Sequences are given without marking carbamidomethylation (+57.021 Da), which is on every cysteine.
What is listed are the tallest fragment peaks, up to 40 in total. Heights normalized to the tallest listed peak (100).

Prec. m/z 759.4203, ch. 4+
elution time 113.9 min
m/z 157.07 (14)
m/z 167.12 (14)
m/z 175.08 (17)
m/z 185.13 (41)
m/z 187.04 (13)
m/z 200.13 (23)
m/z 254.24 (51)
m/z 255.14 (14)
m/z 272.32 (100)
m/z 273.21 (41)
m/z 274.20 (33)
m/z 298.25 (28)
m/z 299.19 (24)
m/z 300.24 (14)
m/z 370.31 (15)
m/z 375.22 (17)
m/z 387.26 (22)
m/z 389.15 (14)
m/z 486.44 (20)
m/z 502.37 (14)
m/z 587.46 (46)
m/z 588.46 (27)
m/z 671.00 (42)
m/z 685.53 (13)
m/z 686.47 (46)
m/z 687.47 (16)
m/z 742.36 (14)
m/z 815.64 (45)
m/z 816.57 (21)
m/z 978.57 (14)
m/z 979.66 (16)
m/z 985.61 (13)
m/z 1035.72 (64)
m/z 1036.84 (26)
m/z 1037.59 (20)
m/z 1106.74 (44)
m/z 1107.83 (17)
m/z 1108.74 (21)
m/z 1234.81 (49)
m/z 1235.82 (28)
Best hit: IALFGATGNTGLTTLAQAVQAGYEVTVLVR
Est. probability: 0.90
Alternative assignments: n/a
Chemical formula: C136H224N36O42
Theoretical neutral mass: 3033.6499 Da
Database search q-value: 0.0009
Precursor neutral mass: 3033.652 Da
Stretches of unproven order: I1-A2, F4-G5, A6-V19, L28-V29
Peak assignments:
y(9) 1035.72
y(11) 1234.81
y(5) 587.46
y(6) 686.47
y(7) 815.64
y(10) 1106.74
b(2) 185.13
y(11) iso1 1235.82
b(3) 298.25
y(9) iso1 1036.84
y(3) 387.26
y(7) iso1 816.57
y(4) 486.44
y(10) iso1 1107.83
y(1) 175.08
y(6) iso1 687.47
y(3)-NH3 370.31
b(2)-H2O 167.12
b(5) 502.37
y(8) 978.57
a(2) or y(1)-H2O 157.07
b(11)-H2O 985.61

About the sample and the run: Digest: trypsin. For these spectra the fragmentation method was HCD. Fragments were measured at unit resolution, so match them within 0.5 m/z.